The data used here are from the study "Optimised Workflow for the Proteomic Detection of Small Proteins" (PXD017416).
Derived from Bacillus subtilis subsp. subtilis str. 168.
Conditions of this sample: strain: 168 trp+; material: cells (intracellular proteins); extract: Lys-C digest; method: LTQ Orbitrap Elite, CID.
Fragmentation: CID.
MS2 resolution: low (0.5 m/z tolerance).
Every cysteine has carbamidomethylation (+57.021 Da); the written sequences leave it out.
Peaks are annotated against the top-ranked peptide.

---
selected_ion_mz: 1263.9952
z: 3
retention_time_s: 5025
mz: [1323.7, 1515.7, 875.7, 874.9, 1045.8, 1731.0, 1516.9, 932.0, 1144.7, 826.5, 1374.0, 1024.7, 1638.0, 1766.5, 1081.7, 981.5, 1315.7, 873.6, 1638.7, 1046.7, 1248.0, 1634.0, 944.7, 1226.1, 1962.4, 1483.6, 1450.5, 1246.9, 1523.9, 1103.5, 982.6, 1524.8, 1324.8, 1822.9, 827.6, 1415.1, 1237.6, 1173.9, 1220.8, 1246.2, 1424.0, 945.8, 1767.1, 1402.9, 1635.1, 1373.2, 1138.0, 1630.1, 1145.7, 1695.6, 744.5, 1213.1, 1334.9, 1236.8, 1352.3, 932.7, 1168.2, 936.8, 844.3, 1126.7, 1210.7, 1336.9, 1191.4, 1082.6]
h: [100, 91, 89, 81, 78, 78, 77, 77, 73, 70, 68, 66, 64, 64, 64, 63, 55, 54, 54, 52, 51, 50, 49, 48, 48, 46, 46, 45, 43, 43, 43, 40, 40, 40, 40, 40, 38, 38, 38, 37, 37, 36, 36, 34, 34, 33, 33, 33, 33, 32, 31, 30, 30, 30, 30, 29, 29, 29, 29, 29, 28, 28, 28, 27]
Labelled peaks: nothing assigned
Putative peptide: no confident match